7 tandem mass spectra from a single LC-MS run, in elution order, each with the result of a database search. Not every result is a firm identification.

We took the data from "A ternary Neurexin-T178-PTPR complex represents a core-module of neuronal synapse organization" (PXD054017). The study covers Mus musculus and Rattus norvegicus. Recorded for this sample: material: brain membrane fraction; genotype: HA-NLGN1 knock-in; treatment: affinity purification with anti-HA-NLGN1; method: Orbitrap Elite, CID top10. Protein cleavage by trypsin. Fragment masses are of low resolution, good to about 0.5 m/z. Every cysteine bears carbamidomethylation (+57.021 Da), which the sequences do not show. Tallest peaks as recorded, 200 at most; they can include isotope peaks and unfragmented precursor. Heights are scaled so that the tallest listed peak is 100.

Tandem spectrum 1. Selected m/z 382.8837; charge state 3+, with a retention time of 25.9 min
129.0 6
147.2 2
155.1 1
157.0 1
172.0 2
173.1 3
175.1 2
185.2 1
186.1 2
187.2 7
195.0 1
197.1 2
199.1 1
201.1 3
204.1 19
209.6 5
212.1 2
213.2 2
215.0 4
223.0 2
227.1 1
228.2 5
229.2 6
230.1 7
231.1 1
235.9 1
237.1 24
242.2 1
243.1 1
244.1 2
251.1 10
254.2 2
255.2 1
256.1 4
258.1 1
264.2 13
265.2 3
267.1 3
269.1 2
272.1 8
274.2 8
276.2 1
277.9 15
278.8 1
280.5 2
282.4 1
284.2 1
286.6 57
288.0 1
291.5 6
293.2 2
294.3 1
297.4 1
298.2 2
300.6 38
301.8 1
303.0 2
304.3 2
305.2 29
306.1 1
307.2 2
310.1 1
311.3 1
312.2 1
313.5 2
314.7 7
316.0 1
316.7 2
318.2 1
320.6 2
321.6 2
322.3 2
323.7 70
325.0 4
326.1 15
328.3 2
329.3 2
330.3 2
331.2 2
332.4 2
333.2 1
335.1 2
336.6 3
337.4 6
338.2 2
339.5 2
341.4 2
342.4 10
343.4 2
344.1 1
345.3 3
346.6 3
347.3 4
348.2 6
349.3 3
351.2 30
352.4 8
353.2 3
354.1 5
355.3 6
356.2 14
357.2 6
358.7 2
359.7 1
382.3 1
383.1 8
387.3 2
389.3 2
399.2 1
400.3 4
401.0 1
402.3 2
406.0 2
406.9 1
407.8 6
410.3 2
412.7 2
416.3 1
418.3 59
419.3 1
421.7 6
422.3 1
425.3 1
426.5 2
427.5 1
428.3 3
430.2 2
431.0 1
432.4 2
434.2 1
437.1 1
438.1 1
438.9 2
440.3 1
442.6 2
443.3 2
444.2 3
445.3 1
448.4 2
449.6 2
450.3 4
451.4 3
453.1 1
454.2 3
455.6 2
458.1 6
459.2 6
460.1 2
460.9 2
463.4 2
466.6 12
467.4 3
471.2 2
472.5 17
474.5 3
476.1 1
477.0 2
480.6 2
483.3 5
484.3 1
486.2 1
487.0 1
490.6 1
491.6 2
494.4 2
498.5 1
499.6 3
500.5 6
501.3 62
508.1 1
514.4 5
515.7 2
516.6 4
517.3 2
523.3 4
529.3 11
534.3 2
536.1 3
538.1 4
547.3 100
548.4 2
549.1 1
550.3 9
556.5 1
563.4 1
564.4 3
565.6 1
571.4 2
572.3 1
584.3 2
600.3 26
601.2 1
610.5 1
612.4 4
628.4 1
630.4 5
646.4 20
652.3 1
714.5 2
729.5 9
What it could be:
1) KSPTSVTPTTK, 98%
Precursor error: +0.1 ppm; Matched intensity: 36%; Taxon: Rattus norvegicus; Precursor neutral mass: 1145.629 Da
Peaks accounted for:
547.3 y5
323.7 y6++
501.3 b5 or b10++
300.6 b6++
351.2 b7++
600.3 b6
646.4 y6
466.6 y9++
529.3 y5-H2O
251.1 b5++
342.4 b7-H2O++
147.2 y1
548.4 y5 isotope
601.2 b6 isotope

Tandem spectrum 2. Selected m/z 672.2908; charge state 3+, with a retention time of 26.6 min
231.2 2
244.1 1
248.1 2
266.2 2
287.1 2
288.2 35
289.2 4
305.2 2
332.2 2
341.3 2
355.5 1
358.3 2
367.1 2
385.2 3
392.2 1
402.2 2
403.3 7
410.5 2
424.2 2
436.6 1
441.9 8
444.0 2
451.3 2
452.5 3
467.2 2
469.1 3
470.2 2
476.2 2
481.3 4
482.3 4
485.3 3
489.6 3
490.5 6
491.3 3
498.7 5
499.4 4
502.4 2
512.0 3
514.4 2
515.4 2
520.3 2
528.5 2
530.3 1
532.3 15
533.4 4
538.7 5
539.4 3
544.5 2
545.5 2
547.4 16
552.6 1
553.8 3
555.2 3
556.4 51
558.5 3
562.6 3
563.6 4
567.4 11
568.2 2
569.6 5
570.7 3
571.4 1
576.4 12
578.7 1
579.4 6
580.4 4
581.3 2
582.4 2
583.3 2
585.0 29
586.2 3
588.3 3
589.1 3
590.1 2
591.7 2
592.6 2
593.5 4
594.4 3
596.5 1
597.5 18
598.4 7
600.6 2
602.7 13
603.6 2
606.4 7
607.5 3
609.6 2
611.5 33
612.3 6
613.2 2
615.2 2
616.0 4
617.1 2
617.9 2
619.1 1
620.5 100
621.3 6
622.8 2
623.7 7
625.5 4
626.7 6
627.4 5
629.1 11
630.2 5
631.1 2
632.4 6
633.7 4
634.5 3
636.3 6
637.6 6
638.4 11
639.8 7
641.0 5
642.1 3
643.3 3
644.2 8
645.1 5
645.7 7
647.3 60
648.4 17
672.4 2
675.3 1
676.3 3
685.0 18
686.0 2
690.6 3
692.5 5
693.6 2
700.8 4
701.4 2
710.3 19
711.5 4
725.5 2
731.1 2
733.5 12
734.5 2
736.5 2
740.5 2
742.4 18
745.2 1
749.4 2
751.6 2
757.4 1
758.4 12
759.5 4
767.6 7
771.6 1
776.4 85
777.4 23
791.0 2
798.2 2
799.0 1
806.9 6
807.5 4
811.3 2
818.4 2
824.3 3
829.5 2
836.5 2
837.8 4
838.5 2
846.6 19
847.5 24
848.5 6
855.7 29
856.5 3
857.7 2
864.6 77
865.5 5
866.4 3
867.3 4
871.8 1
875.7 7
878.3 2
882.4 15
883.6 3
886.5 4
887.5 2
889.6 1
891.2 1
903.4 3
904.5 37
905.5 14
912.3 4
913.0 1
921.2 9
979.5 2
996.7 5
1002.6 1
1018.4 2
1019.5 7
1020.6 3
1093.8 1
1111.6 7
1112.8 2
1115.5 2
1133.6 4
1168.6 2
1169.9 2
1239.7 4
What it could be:
1) KHTDDLGDNDGAEDEDIR, 99%
Precursor error: -0.3 ppm; Matched intensity: 57%; Taxon: Mus musculus; Precursor neutral mass: 2013.851 Da
Peaks accounted for:
620.5 b12++
776.4 y6
864.6 b16++
647.3 y5
556.4 b10++
904.5 y8
288.2 y2
611.5 b12-H2O++
585.0 b11++
847.5 y7
777.4 y6 isotope
710.3 b6 or y13++
685.0 b13++
742.4 b14++
648.4 y5 isotope
547.4 b10-H2O++
532.3 y4
882.4 b8
905.5 y8 isotope
758.4 y14-H2O++ or y6-H2O
733.5 b14-H2O++
567.4 y10++
921.2 b17++
441.9 b8++
1019.5 y9
403.3 y3
848.5 y7 isotope
533.4 y4 isotope
1133.6 y10
482.3 b4
883.6 b8 isotope
1020.6 y9 isotope
266.2 b2
829.5 y7-H2O
749.4 b7-H2O
1168.6 b11

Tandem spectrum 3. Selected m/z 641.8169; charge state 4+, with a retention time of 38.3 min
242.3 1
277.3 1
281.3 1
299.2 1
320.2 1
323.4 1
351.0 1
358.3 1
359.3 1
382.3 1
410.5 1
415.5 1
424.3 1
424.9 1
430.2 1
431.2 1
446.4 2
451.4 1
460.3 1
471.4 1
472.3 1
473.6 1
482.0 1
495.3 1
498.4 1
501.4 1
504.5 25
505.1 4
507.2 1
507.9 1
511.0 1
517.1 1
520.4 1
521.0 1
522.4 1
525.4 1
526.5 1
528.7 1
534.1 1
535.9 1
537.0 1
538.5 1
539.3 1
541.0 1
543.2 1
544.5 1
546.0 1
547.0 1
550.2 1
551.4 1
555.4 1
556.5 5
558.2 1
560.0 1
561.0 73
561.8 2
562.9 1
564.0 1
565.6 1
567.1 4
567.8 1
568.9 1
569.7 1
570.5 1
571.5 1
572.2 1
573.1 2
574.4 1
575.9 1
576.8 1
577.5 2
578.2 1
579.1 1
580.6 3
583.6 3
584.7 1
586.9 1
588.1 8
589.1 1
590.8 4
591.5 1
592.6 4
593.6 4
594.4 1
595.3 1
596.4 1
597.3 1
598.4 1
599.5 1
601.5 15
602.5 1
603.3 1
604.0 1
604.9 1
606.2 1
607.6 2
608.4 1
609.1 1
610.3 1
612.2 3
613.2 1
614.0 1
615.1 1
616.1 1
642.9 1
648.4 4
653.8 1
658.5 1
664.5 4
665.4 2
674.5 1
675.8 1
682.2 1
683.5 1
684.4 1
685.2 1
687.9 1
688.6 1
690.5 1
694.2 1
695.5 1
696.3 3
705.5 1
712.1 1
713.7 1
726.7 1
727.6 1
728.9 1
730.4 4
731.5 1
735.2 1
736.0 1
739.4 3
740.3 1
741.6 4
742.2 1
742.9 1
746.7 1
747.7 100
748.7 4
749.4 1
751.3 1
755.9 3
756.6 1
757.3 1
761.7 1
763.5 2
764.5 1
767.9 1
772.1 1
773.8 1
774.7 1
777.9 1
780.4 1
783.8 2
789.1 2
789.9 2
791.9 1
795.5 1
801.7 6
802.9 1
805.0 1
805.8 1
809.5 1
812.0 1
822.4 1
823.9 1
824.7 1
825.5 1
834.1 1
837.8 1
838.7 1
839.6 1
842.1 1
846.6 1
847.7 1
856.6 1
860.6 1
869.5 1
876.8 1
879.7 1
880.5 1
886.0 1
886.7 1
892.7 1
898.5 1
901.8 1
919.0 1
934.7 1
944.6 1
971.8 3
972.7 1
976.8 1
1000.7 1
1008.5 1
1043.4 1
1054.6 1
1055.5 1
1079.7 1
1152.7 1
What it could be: unknown
Precursor neutral mass: 2563.238 Da

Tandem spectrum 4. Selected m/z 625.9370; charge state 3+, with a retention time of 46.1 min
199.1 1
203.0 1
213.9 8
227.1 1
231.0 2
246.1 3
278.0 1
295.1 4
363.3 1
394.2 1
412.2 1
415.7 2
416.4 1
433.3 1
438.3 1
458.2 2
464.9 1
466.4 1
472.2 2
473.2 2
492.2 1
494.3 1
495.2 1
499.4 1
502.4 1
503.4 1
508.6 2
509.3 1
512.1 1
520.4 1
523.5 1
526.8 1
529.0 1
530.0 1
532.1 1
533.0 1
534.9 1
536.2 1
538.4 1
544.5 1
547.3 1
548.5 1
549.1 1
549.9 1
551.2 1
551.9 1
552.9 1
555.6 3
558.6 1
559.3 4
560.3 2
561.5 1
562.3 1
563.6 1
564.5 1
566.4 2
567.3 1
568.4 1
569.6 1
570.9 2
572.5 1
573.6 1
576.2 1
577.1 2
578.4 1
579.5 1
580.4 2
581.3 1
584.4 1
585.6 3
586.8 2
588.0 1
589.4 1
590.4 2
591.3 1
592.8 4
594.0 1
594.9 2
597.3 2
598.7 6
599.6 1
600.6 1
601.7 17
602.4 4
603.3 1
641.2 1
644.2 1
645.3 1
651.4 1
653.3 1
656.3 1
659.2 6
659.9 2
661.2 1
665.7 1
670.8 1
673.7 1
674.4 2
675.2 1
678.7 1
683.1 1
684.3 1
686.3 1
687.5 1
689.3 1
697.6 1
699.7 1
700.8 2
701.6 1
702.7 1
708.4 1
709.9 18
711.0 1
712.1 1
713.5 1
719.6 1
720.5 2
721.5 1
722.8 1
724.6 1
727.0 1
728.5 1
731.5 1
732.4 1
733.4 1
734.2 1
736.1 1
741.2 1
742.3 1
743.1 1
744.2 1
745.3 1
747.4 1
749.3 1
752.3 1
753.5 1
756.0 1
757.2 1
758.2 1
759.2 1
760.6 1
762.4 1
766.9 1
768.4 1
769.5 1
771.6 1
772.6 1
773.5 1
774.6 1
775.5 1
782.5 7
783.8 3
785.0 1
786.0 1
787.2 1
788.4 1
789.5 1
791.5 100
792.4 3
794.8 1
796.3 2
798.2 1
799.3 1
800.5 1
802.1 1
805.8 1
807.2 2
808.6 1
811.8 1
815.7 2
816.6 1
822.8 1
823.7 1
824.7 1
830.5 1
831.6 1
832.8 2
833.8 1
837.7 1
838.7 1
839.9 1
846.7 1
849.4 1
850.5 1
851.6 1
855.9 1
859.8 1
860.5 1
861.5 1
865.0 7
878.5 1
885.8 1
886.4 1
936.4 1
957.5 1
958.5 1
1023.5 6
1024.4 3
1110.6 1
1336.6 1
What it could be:
1) FM(ox)YTDWADRDSPEAR, 99%
Precursor error: -0.1 ppm; Matched intensity: 42%; Precursor neutral mass: 1874.789 Da
Peaks accounted for:
791.5 y13++
709.9 y12++
601.7 y10++ or b9++
865.0 y14++
782.5 y13-H2O++
295.1 b2
246.1 y2
458.2 b3
577.1 y14+++
508.6 y9++

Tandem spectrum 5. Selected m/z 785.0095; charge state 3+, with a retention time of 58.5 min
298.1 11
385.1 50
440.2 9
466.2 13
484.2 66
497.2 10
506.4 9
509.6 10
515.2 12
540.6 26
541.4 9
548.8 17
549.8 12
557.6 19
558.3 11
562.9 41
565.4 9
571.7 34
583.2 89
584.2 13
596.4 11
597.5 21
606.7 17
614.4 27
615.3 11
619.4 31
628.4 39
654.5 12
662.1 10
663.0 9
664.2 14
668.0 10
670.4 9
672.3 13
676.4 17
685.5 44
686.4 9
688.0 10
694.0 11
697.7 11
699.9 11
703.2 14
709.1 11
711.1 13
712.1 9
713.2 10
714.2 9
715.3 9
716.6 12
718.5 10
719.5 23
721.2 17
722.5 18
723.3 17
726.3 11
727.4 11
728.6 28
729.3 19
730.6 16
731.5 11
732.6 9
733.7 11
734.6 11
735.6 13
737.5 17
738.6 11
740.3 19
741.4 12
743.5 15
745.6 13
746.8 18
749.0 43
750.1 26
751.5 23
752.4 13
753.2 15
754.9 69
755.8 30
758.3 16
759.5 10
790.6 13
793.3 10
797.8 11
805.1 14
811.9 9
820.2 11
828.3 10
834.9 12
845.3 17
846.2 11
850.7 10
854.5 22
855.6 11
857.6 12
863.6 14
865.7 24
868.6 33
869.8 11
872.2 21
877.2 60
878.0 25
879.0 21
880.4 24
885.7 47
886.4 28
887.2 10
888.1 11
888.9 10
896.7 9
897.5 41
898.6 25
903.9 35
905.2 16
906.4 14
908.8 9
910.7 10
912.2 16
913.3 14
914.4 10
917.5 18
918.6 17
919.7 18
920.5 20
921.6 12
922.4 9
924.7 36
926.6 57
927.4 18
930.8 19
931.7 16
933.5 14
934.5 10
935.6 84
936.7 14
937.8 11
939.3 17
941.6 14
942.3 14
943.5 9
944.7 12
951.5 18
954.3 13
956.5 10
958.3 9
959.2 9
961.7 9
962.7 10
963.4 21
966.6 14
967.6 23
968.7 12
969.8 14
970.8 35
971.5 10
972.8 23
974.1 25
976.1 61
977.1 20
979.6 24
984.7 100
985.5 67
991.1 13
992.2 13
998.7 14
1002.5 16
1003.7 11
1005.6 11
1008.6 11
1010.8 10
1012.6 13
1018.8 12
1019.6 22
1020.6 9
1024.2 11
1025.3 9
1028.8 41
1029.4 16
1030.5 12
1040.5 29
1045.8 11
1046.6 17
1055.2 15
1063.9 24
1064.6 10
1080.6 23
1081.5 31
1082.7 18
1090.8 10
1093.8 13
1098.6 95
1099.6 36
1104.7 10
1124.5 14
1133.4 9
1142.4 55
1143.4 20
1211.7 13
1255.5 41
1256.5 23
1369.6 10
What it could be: not identified
Precursor neutral mass: 2352.007 Da

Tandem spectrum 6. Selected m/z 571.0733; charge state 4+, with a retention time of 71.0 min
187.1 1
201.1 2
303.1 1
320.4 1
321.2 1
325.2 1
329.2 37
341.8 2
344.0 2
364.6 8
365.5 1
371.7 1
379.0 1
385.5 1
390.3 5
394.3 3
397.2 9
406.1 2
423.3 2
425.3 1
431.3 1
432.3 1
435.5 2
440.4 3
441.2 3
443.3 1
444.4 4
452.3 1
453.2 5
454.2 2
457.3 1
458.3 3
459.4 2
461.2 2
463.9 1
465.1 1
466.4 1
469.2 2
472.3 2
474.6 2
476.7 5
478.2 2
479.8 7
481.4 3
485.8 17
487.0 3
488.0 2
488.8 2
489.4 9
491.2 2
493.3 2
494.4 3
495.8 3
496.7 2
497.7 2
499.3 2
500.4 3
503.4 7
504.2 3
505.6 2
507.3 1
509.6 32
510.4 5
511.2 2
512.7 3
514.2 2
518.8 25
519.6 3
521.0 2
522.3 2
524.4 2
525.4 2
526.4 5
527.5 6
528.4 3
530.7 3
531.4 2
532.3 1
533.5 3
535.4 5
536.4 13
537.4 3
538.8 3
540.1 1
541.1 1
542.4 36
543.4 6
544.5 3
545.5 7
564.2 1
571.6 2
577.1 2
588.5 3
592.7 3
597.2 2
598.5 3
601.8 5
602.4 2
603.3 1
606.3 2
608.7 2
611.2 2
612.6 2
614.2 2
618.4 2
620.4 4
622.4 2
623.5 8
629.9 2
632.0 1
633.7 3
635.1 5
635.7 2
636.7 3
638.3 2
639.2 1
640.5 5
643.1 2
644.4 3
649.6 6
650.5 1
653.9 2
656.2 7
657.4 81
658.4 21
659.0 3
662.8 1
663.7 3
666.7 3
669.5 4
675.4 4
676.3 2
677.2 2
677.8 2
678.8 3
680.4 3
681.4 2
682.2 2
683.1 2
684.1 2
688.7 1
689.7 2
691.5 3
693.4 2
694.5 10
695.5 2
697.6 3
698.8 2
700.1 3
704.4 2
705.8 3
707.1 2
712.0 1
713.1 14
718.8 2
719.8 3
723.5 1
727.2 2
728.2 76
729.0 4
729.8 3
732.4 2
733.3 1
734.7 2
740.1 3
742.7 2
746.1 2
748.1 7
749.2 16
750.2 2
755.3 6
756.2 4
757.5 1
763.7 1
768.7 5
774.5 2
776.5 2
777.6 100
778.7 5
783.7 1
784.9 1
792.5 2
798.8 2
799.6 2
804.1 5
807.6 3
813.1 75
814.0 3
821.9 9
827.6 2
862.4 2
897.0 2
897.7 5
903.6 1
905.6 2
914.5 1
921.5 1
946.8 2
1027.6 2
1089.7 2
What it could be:
1) KTLLALFTDHQWVAPAVATAK, 99%
Precursor error: +0.5 ppm; Matched intensity: 48%; Precursor neutral mass: 2280.264 Da
Peaks accounted for:
777.6 b13++
657.4 y7
728.2 b12++
813.1 b14++
329.2 y7++
542.4 b14+++ or y6-H2O
518.8 b13+++
658.4 y7 isotope
485.8 b12+++
821.9 y15++
489.4 y5
527.5 b5
390.3 y4
528.4 b5 isotope

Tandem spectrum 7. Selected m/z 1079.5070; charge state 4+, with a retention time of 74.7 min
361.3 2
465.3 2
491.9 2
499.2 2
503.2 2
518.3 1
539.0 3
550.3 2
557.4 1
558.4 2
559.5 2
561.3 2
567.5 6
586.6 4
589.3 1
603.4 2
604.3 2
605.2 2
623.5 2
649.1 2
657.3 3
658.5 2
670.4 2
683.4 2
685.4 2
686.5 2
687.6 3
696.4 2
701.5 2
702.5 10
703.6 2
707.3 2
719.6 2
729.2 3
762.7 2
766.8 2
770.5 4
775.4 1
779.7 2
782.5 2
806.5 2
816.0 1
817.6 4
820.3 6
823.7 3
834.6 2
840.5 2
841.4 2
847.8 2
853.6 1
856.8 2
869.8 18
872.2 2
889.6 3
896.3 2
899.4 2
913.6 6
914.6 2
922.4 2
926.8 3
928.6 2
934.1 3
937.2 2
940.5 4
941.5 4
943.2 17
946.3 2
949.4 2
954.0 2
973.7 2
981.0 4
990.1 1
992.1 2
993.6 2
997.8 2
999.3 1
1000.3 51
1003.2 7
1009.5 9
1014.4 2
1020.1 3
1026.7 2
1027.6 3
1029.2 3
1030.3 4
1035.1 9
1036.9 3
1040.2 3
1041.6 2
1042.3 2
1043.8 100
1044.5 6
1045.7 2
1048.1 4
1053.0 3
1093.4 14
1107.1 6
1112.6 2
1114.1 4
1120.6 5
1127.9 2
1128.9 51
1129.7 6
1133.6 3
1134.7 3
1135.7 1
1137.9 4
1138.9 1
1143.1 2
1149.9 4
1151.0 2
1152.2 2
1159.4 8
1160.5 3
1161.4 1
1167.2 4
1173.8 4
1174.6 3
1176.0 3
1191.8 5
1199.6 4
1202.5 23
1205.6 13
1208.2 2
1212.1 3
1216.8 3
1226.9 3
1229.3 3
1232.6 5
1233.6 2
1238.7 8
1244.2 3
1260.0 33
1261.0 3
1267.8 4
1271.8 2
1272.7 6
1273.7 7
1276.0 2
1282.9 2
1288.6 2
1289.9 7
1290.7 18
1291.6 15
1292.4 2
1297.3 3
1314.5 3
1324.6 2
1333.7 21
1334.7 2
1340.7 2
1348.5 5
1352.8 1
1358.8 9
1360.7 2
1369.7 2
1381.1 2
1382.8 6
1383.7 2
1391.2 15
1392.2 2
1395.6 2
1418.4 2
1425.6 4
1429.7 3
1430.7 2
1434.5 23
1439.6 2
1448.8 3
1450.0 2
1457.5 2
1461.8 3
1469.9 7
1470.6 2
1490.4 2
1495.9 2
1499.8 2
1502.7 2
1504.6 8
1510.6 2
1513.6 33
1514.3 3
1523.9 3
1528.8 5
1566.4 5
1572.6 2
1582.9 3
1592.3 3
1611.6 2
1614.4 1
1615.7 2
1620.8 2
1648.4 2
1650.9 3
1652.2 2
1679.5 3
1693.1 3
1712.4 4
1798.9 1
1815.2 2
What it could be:
1) FVENIVDSDDGVSASDFDFAVSNFVDNLYGYPEGKDVLR, 99%
Precursor error: +1.7 ppm; Matched intensity: 46%; Precursor neutral mass: 4313.999 Da
Peaks accounted for:
1043.8 y18++
1128.9 y20++
1000.3 y17++
1513.6 y27++
1260.0 y22++
1434.5 y25++
1202.5 y21++
869.8 y15++
1290.7 b12
943.2 y16++
1291.6 b12 isotope
1093.4 y19++
1205.6 y33+++
702.5 b6
1009.5 y27+++
913.6 y8
817.6 b7
1523.9 y13
1133.6 y10
603.4 b5
914.6 y8 isotope
703.6 b6 isotope